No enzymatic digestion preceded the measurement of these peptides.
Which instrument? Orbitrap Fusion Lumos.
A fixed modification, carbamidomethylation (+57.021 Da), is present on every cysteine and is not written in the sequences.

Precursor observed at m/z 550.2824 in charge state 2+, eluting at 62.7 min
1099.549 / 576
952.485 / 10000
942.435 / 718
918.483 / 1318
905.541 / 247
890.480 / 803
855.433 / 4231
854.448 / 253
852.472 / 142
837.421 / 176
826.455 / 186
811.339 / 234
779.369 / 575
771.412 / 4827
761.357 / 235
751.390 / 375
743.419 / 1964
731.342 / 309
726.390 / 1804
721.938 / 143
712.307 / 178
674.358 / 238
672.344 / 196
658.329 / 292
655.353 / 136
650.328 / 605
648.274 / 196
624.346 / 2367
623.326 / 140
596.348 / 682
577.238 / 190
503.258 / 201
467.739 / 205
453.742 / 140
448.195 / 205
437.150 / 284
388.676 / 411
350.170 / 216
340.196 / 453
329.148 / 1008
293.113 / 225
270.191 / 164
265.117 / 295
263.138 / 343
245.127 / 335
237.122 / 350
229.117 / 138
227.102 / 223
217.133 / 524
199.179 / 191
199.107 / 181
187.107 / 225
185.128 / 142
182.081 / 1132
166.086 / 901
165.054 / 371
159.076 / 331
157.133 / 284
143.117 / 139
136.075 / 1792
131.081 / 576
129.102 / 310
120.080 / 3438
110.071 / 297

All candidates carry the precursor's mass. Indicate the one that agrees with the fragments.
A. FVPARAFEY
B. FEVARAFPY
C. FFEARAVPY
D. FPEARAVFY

D
Matching the b and y ions to the spectrum gives 3 for A, 4 for B, 3 for C and 10 for D.

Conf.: 99%
Annotation:
120.08 immonium F
136.08 immonium Y
182.08 y1
199.11 internal-PE-CO
217.13 a2
227.10 internal-PE
245.13 b2
329.15 y2
467.74 y8-H2O²⁺
624.35 internal-PEARAV
655.35 y5
672.34 b6
726.39 y6
743.42 a7
771.41 b7
837.42 y7-H2O
855.43 y7
890.48 a8
918.48 b8
952.49 y8
1099.55 p